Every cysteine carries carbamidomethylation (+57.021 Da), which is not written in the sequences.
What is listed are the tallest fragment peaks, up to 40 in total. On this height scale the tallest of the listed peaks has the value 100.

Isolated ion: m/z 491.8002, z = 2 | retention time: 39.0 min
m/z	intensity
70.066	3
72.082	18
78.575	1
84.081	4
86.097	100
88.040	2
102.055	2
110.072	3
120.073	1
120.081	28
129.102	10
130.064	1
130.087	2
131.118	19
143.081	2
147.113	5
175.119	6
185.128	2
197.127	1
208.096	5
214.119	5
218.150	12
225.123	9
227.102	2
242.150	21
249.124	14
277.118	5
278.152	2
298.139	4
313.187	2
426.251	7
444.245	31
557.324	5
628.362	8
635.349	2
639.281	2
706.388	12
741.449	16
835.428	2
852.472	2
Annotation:
| m/z | ion |
|---|---|
| 70.066 | Imm-P |
| 84.081 | Imm-K-NH3 |
| 86.097 | Imm-L/I |
| 102.055 | Imm-E |
| 129.102 | y1-H2O |
| 130.087 | y1-NH3 |
| 147.113 | y1 |
| 185.128 | int(LA) |
| 218.150 | y2 |
| 225.123 | b2-NH3 |
| 227.102 | int(PE) |
| 242.150 | b2 |
| 298.139 | int(PEA) |
| 313.187 | int(QLA) |
| 426.251 | y8-H2O²⁺ |
| 444.245 | y4 |
| 557.324 | y5 |
| 628.362 | y6 |
| 741.449 | y7 |
Best hit: IQLALPEAK
Reliability: 0.99
Not ruled out: none
Modified residues: none; Elemental formula: C45H79N11O13; Precursor mass error: -0.0 ppm; Matched intensity: 65%; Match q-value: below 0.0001; Protein match: Multifunctional fatty acid oxidation complex subunit alpha FadJ (CCNA_00074, A0A0H3C4F3); Protein positions: 142-150; Organism: Caulobacter vibrioides; Observed mass: 981.586 Da; Order taken from the database: I1-Q2, P6-E7

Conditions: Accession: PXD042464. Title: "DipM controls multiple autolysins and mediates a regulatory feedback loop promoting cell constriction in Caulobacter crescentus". The sample was obtained from Caulobacter vibrioides. Recorded for this sample: strain: NA1000 derivative; material: cells; extract: anti-FLAG co-immunoprecipitation after formaldehyde crosslinking. Digest: trypsin. The spectra come from Q Exactive Plus, and fragmentation was by HCD.